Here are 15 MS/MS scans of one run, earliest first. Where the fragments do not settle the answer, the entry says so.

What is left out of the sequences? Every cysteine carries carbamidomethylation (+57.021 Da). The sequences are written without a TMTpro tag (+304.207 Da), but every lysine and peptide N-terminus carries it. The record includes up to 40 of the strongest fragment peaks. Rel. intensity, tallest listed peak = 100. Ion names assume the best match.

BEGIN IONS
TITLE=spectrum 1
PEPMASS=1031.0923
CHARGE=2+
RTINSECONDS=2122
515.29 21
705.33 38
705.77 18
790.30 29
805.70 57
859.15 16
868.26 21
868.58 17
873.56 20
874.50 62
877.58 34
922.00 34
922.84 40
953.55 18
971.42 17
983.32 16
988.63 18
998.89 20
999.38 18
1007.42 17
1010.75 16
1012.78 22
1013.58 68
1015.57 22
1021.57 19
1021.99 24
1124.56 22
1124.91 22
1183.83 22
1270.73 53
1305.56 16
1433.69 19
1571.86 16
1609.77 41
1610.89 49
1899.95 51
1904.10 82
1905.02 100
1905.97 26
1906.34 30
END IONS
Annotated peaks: 998.89 -> y3; 1183.83 -> y5; 1270.73 -> y6; 1433.69 -> y7; 790.30 -> b4; 877.58 -> b5; 1609.77 -> b9; 805.70 -> b9++; 1021.57 -> parent-H2O++; 1610.89 -> b9 isotope
Ranked matches:
1. GQHYSGQKDK isolated at M+1, probability 0.99

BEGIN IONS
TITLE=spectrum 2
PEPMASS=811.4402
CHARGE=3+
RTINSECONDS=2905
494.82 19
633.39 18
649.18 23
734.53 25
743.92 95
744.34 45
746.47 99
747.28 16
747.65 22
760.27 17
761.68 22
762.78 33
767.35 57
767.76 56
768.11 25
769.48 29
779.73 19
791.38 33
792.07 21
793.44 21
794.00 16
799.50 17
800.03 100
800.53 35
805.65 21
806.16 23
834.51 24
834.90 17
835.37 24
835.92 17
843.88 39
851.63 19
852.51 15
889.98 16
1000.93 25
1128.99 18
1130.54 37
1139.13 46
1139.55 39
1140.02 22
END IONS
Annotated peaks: 851.63 -> y5; 494.82 -> y6++; 843.88 -> y12++; 1000.93 -> y15++; 633.39 -> b3; 746.47 -> b4; 791.38 -> b11++; 743.92 -> b14+++; 767.76 -> b15+++; 834.51 -> y5-NH3; 889.98 -> b13-H2O++; 834.90 -> b12++ or y12-H2O++; 805.65 -> parent-H2O+++; 747.28 -> b4 isotope
Ranked matches:
1. QVTIPSQEQEHSQKAN, probability 0.75
2. other, probability 0.25

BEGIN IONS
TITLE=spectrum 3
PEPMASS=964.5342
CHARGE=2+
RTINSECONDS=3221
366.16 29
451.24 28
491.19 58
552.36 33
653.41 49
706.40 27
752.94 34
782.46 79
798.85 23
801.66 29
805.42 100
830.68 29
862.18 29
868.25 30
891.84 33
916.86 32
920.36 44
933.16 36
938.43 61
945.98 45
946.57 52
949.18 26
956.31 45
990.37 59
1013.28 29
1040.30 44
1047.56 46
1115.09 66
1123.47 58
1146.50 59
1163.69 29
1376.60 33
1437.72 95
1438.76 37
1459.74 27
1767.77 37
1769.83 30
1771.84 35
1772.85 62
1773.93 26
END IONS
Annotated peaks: 451.24 -> y1; 552.36 -> y2; 653.41 -> y3; 782.46 -> y4; 938.43 -> y6; 1123.47 -> y8; 1437.72 -> y12; 491.19 -> b2; 706.40 -> b5; 805.42 -> b6; 990.37 -> b8; 1047.56 -> b9; 1146.50 -> b10; 1376.60 -> b12; 1459.74 -> b13-H2O; 956.31 -> parent-NH3++; 1438.76 -> y12 isotope
Ranked matches:
1. ADGSAVNAGVETTK, probability 0.99

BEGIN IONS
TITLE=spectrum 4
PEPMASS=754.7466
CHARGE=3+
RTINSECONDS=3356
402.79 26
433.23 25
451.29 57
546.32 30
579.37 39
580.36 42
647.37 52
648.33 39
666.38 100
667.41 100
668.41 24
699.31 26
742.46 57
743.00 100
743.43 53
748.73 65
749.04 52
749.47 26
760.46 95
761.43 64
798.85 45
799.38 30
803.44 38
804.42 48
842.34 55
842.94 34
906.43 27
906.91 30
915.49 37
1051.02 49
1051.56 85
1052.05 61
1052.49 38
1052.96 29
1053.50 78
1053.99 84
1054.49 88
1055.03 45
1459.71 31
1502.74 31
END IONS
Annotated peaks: 451.29 -> y1; 579.37 -> y2; 666.38 -> y3; 803.44 -> y4; 1502.74 -> y10; 915.49 -> y13++; 433.23 -> b1; 546.32 -> b2; 647.37 -> b3; 760.46 -> b4; 1459.71 -> b10; 798.85 -> b11++; 842.34 -> b12++; 906.91 -> b13++; 742.46 -> b4-H2O; 748.73 -> parent-H2O+++
Ranked matches:
1. QITIPSQEQ[Deamidated]EHSQK, probability 0.60
2. QITIPSQ[Deamidated]EQEHSQK, probability 0.25
3. QITIPSQEQEHSQ[Deamidated]K, probability 0.05

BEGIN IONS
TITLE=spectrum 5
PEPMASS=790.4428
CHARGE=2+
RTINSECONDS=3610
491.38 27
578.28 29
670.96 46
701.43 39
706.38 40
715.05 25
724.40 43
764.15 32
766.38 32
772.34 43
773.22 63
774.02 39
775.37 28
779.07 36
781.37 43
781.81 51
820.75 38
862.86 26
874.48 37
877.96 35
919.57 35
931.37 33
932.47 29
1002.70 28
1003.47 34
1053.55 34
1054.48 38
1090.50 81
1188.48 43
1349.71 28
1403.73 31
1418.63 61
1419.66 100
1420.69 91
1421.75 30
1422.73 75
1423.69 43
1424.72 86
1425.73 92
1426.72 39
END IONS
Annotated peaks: 874.48 -> y8; 931.37 -> y9; 1002.70 -> y10; 1188.48 -> y12; 491.38 -> b2; 578.28 -> b3; 706.38 -> b5; 1053.55 -> b8; 775.37 -> b6-H2O; 781.81 -> parent-H2O++
Ranked matches:
1. SVSAGSPYPAIAR, probability 0.99

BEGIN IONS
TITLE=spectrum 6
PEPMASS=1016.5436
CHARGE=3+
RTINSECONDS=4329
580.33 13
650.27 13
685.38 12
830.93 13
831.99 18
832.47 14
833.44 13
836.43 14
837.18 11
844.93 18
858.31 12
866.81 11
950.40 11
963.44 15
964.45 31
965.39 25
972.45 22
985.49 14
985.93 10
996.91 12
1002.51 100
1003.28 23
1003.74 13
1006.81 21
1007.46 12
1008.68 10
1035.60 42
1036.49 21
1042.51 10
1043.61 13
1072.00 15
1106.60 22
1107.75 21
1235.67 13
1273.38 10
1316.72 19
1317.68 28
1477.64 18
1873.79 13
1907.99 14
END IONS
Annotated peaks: 580.33 -> y2; 836.43 -> y4; 964.45 -> y6; 1035.60 -> y7; 1106.60 -> y8; 1316.72 -> y10; 1072.00 -> y17++; 685.38 -> b10++; 1006.81 -> b16++; 830.93 -> y13-H2O++; 866.81 -> b13++ or b22+++; 1042.51 -> b7 or b17++; 1036.49 -> y7 isotope
Ranked matches:
1. TR[Deamidated]VAGDHVDLTTCPLAAGAQQEK, probability 0.40
2. other, probability 0.60

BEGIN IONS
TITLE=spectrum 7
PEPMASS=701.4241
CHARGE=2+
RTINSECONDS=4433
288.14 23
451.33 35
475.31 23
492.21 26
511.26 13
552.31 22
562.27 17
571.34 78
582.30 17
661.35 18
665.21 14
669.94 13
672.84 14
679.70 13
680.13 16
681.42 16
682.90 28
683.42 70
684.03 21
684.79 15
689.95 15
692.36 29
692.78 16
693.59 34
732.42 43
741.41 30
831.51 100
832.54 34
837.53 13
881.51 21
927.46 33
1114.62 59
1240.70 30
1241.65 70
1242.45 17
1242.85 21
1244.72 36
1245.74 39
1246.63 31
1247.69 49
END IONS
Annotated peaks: 288.14 -> y2; 571.34 -> y5; 741.41 -> y7; 927.46 -> y9; 475.31 -> b2; 562.27 -> b3; 661.35 -> b4; 732.42 -> b5; 831.51 -> b6; 1114.62 -> b9; 692.36 -> parent-H2O++; 832.54 -> b6 isotope
Ranked matches:
1. GLSVAVPGEIR, probability 0.99

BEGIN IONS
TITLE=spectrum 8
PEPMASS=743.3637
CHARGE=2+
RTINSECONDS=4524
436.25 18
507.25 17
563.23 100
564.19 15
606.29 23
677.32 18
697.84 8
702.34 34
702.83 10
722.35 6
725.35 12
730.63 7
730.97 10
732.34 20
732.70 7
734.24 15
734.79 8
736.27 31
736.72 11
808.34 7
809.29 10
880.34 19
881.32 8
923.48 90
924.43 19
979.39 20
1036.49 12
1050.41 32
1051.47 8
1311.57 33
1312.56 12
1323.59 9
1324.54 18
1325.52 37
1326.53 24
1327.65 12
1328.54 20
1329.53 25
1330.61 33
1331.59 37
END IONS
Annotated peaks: 563.23 -> y4; 809.29 -> y6; 880.34 -> y7; 979.39 -> y8; 1050.41 -> y9; 436.25 -> b1; 507.25 -> b2; 606.29 -> b3; 677.32 -> b4; 808.34 -> b5; 923.48 -> b6; 1036.49 -> b7; 1311.57 -> b9; 734.24 -> parent-H2O++; 564.19 -> y4 isotope; 881.32 -> y7 isotope; 924.43 -> b6 isotope; 1051.47 -> y9 isotope; 1312.56 -> b9 isotope
Ranked matches:
1. MAVAMDLCDR, probability 0.99

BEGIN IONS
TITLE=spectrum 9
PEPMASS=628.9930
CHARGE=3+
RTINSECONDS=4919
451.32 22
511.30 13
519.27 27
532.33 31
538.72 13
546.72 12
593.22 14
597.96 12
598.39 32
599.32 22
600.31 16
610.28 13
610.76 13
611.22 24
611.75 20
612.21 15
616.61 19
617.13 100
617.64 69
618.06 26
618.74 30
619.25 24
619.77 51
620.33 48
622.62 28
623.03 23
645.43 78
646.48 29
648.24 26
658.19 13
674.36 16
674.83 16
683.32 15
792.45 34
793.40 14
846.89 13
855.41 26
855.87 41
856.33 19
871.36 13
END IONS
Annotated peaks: 519.27 -> y4; 648.24 -> y5; 546.72 -> y9++; 620.33 -> y10++; 532.33 -> b2; 645.43 -> b3; 792.45 -> b4; 511.30 -> b6++; 683.32 -> b9++; 855.87 -> b12++; 646.48 -> b3 isotope; 793.40 -> b4 isotope
Ranked matches:
1. NLLFNDNTECLAR isolated at M+1, probability 0.75
2. other, probability 0.25

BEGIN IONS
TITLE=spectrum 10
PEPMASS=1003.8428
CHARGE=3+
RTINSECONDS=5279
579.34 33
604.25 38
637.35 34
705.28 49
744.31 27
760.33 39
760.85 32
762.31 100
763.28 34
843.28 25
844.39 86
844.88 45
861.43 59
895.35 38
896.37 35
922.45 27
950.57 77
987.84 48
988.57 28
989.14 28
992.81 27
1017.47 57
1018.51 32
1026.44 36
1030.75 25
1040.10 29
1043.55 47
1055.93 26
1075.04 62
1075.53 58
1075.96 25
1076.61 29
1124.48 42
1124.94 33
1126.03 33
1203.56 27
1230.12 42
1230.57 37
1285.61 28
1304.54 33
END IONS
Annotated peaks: 604.25 -> y5; 705.28 -> y6; 762.31 -> y7; 861.43 -> y8; 1017.47 -> y10; 1304.54 -> y13; 1030.75 -> y20++; 950.57 -> b7; 1075.04 -> b19++; 1124.48 -> b20++; 1203.56 -> b22++; 744.31 -> y7-H2O; 843.28 -> y8-H2O; 1230.12 -> b23-H2O++; 922.45 -> a7; 844.39 -> b14-H2O++ or y8-NH3; 763.28 -> y7 isotope; 1018.51 -> y10 isotope
Ranked matches:
1. ALSGSTEPCAQLSVSSIGVVGTAEDNR, probability 0.90

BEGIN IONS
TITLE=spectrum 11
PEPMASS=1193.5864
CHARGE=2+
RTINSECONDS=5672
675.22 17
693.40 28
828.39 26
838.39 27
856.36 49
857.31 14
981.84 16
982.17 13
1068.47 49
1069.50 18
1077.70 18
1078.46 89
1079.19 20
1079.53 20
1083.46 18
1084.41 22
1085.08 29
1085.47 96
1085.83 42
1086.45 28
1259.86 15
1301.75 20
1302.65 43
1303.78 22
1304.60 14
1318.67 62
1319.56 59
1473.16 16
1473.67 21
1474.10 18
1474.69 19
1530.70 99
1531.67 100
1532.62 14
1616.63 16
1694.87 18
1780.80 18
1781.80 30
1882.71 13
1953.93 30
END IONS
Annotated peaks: 1318.67 -> y10; 1530.70 -> y12; 1780.80 -> y14; 693.40 -> b4; 856.36 -> b5; 1068.47 -> b7; 675.22 -> b4-H2O; 838.39 -> b5-H2O; 828.39 -> a5; 857.31 -> b5 isotope; 1069.50 -> b7 isotope; 1319.56 -> y10 isotope; 1531.67 -> y12 isotope
Ranked matches:
1. EATSYPN[Deamidated]LCLQNSEWLR, probability 0.80
2. other, probability 0.20

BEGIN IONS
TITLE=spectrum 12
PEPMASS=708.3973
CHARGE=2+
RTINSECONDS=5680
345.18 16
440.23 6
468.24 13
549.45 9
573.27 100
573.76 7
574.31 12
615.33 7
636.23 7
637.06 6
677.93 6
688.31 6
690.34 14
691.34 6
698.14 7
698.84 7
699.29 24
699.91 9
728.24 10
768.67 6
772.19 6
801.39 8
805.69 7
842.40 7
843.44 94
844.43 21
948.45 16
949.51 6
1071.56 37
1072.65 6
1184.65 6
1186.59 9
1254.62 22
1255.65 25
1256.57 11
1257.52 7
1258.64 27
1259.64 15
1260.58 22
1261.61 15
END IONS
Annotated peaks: 345.18 -> y3; 573.27 -> y5; 688.31 -> y6; 801.39 -> y7; 948.45 -> y8; 468.24 -> b1; 615.33 -> b2; 728.24 -> b3; 843.44 -> b4; 1071.56 -> b6; 1184.65 -> b7; 440.23 -> a1; 699.29 -> parent-H2O++; 844.43 -> b4 isotope; 949.51 -> y8 isotope; 1072.65 -> b6 isotope
Ranked matches:
1. YFLDVELGR, probability 0.99

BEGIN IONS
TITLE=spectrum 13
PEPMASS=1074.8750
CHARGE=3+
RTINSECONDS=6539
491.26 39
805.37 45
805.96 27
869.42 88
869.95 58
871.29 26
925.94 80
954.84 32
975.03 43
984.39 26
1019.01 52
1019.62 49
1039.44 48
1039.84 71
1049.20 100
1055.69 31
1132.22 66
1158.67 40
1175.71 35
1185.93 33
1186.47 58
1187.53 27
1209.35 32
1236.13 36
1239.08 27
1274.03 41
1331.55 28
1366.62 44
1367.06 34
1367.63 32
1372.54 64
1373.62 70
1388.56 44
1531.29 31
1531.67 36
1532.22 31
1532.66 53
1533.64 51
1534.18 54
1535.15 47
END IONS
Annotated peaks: 1039.44 -> y8; 1186.47 -> y9; 1372.54 -> y11; 1366.62 -> y20++; 491.26 -> b2; 805.37 -> b9++; 869.42 -> b10++; 925.94 -> b11++; 954.84 -> b12++; 1019.01 -> b13++; 1239.08 -> b16++; 1274.03 -> b17++; 1388.56 -> b19++; 1187.53 -> y9 isotope
Ranked matches:
1. ADKPETTEEQLGEFYEALDCLR, probability 0.90

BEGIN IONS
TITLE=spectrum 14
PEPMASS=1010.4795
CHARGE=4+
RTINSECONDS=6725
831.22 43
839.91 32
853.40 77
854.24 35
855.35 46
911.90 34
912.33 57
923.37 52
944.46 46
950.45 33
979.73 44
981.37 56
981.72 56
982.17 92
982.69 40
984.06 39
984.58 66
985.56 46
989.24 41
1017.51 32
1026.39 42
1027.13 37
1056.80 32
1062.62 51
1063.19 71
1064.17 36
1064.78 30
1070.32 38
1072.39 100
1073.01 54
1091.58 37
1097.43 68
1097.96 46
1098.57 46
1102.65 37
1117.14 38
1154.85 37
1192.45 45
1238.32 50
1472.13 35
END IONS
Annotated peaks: 831.22 -> y7; 944.46 -> y8; 1091.58 -> y9; 1192.45 -> y10; 1063.19 -> y15++; 981.37 -> y22+++; 853.40 -> b4; 950.45 -> b5; 1097.43 -> b6; 854.24 -> b4 isotope
Ranked matches:
1. CCDLPFPEQACCAEEEKLTFINDLCGPR isolated at M+1, probability 0.90

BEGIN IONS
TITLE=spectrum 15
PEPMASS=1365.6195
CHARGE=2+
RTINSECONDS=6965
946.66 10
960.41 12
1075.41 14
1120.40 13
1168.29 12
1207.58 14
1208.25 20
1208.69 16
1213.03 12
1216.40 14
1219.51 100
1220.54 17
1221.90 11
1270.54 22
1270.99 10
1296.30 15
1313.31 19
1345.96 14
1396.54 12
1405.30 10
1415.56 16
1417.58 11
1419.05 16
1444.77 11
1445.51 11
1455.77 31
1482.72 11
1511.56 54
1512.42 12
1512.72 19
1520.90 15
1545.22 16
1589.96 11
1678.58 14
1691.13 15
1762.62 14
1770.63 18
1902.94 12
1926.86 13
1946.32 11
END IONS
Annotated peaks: 1511.56 -> y12; 1770.63 -> y14; 1926.86 -> y16; 960.41 -> b7; 1120.40 -> b8; 1219.51 -> b9; 1220.54 -> b9 isotope; 1512.42 -> y12 isotope
Ranked matches:
1. EQGGQGVCVPNYEATCWLWGD, probability 0.60
2. other, probability 0.40

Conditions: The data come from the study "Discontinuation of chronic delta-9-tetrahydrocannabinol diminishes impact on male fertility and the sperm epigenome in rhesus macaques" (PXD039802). organism=Macaca mulatta. Recorded for this sample: run type: fraction series; material: seminal fluid; mixed conditions: pre-THC, moderate THC, heavy THC and post-discontinuation samples plus pooled reference. Protease for the digest: trypsin. The mass spectrometer was Orbitrap Fusion. Fragments were measured at unit resolution, so match them within 0.5 m/z.